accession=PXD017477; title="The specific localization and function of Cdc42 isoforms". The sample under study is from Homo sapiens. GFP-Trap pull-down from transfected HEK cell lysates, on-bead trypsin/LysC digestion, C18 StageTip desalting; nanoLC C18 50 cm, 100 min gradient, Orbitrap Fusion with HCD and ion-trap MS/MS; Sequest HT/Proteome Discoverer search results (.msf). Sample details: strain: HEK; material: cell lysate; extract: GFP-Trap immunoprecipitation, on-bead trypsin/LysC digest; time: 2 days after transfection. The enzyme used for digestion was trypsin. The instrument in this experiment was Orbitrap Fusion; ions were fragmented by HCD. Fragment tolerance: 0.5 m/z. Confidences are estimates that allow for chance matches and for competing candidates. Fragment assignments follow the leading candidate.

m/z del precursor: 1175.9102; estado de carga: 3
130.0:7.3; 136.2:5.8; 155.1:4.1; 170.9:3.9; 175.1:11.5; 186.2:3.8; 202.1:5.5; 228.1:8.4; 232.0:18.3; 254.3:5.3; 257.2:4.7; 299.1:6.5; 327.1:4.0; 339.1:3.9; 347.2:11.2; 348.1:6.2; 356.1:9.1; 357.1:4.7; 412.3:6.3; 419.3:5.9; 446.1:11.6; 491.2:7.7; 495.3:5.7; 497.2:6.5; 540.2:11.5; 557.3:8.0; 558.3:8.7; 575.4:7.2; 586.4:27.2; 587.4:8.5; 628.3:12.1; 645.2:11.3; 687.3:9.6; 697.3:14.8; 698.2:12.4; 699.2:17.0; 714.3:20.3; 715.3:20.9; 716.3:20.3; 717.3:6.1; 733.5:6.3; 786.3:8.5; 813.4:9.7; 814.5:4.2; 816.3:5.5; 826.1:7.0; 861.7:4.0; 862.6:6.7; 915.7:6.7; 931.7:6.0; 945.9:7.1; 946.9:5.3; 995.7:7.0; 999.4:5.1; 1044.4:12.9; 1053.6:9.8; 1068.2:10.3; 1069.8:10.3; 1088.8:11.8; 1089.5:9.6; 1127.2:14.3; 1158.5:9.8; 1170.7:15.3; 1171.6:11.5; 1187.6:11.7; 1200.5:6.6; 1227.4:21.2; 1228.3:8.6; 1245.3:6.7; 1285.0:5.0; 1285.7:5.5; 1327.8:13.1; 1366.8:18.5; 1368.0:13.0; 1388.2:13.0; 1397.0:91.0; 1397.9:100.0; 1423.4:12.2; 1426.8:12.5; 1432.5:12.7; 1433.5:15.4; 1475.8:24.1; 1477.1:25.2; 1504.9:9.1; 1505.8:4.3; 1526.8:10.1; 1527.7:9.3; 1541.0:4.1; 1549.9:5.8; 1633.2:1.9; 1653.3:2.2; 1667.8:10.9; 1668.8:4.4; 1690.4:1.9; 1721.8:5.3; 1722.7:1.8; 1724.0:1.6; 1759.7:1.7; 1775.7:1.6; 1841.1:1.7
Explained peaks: 175.1 = y(1) +R, 232.0 = y(2) +G, 347.2 = y(3) +D, 491.2 = y(5) +GS, 1366.8 = y(14), 1721.8 = y(17) +AFH, 861.7 = y(17)^2, 1053.6 = y(21)^2, 1227.4 = y(24)^2 +IYA, 1285.0 = y(25)^2 +D, 1397.0 = y(27)^2 +PQ, 1526.8 = y(30)^2 +TSA, 202.1 = b(2) +SN, 575.4 = b(6), 733.5 = b(8) +SA, 1388.2 = y(27)-H2O^2, 557.3 = b(6)-H2O, 558.3 = b(6)-NH3, 645.2 = b(7)-NH3, 715.3 = b(8)-H2O, 813.4 = b(9)-NH3, 1158.5 = a(12), 1170.7 = y(12) or y(23)^2, 136.2 = Y immonium, 814.5 = b(9)-NH3 iso1, 1368.0 = y(14) iso1, 1722.7 = y(17) iso1
Assignment: SNGTNTSAPQDIYAVN(+0.98)GIAFHPVHGTLATVGSDGR
Conf.: possible, 60%
Close rivals: none
Precursor neutral mass: 3524.709 Da